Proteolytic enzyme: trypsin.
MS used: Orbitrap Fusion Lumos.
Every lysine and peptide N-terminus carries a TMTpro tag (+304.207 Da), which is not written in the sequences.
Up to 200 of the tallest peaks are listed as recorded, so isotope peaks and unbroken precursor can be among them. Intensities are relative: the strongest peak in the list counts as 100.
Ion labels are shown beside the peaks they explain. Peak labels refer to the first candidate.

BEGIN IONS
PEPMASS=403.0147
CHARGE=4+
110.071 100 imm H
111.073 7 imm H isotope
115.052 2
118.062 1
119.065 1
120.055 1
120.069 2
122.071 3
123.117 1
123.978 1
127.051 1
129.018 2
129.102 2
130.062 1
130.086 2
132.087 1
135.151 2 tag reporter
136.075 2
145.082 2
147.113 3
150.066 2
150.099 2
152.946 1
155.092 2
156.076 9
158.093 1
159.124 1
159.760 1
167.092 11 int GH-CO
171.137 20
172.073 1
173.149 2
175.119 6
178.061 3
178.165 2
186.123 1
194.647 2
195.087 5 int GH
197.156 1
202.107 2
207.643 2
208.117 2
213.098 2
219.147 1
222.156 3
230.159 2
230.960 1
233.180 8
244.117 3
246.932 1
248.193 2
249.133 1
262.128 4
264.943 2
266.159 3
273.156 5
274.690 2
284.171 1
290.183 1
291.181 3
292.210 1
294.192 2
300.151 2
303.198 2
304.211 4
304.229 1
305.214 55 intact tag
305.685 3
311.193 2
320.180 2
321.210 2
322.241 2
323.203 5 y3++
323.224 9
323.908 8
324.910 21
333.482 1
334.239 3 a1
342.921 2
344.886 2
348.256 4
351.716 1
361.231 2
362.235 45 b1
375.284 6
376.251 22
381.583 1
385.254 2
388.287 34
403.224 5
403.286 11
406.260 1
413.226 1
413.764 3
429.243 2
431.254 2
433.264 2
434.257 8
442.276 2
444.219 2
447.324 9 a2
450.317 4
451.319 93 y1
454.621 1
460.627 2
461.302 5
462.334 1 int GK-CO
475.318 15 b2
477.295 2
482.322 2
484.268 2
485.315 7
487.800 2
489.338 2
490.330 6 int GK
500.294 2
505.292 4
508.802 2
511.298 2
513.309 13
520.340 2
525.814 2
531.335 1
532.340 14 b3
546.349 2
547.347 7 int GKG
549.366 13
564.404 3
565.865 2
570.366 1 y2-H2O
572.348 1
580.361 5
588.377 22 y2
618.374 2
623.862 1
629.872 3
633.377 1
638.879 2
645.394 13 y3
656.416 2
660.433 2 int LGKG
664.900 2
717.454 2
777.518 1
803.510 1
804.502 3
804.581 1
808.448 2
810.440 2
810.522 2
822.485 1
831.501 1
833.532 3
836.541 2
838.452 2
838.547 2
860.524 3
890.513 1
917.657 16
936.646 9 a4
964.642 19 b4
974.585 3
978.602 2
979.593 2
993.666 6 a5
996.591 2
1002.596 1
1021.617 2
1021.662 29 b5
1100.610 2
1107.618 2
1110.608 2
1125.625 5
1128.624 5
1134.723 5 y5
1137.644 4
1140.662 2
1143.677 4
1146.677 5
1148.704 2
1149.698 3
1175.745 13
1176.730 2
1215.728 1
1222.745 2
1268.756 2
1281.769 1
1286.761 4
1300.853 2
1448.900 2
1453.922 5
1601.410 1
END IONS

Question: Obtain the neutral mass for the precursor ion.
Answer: A neutral mass of 1608.030 Da follows from (m/z − 1.00728) × 4.

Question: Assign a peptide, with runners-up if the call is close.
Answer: GLGKGHK
Estimated confidence: 99%

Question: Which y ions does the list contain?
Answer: y1, y2, y3 and y5.

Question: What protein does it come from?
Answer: Large ribosomal subunit protein eL15 (Rpl15, Q9CZM2), residues 173 to 179.

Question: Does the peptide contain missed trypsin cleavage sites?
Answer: 1: after K4.

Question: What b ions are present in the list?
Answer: b1, b2, b3, b4 and b5.